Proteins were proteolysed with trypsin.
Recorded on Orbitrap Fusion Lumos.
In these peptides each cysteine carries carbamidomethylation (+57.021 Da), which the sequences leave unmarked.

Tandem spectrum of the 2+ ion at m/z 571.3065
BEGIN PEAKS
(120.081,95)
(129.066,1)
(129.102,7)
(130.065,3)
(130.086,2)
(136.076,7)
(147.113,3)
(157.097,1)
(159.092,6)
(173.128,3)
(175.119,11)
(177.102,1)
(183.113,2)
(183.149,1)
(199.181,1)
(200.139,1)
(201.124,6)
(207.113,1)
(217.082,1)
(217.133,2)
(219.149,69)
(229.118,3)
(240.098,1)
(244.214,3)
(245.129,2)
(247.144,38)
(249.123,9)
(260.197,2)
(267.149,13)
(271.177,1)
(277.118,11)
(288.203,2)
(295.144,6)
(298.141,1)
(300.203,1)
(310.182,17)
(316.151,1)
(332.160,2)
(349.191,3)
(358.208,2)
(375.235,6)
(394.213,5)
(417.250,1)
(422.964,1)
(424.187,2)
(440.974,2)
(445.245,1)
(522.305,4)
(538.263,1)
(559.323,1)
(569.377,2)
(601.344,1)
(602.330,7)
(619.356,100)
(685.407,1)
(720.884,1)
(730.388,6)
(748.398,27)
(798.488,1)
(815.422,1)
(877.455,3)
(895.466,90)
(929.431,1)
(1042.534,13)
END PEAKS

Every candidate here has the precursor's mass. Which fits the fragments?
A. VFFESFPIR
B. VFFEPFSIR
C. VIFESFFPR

Answer: B
The b and y ions that match come to 9 for A, 11 for B and 2 for C.

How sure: 99%
Fragment matches: y5 619.356; immonium F 120.081; y7 895.466; a2 219.149; b2 247.144; y6 748.398; y5++ 310.182; y8 1042.534; internal-FF-CO 267.149; internal-FE 277.118; y1 175.119; internal-FE-CO 249.123; y5-NH3 602.330; y6-H2O 730.388; internal-FF 295.144; y3 375.235; internal-SI 201.124; b3 394.213; y4 522.305; y7-H2O 877.455; internal-SI-CO 173.128; internal-PF 245.129; internal-PF-CO 217.133; internal-PFS 332.160; y3-NH3 358.208; internal-SI-H2O 183.113; y2 288.203; internal-FFE 424.187; internal-PFSI 445.245; y2-NH3 271.177; y5-H2O 601.344